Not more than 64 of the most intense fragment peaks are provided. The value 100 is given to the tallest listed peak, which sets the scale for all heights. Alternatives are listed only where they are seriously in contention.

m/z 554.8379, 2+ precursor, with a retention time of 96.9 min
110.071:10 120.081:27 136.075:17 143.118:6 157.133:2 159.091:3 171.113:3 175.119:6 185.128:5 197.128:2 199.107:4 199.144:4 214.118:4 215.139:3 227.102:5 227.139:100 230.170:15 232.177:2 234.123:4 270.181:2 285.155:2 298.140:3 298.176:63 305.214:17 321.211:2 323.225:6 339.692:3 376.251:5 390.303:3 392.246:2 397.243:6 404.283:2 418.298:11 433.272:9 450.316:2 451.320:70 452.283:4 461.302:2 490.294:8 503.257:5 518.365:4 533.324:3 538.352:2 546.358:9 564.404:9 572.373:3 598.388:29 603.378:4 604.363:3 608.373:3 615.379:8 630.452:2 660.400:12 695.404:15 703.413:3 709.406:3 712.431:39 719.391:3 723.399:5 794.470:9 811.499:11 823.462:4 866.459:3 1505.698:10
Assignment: [+42.0106]-ALAVNFK[+304.2071]
Chance of being right: 99%
Mods: acetylation on the N-terminus and a TMTpro tag on K7; Elemental formula: C46[13C]7H86N10[15N]2O13; Explained intensity: 64%; Organism: Mus musculus; Order taken from the database: A1-L2
Ion assignments: 451.320 = y1+ | 598.388 = y2+ | 712.431 = y3+ | 811.499 = y4+ | 227.139 = b2+ | 298.176 = b3+ | 397.243 = b4+ | 695.404 = y3-NH3+ | 794.470 = y4-NH3+ | 199.144 = a2+ | 270.181 = a3+ | 143.118 = internal-AV-CO | 157.133 = internal-LA-CO | 171.113 = internal-AV | 185.128 = internal-LA | 214.118 = internal-VN | 285.155 = internal-AVN | 120.081 = imm. F | 305.214 = cleaved tag

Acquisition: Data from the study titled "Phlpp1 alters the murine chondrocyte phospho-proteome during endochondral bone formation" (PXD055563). In terms of species, the sample is from Mus musculus. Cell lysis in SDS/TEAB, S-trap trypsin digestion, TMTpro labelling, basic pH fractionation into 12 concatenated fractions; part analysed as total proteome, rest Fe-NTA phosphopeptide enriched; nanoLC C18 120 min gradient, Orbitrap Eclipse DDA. Recorded for this sample: material: chondrocytes; extract: total protein (unenriched); fraction: 09. Cleavage enzyme: trypsin.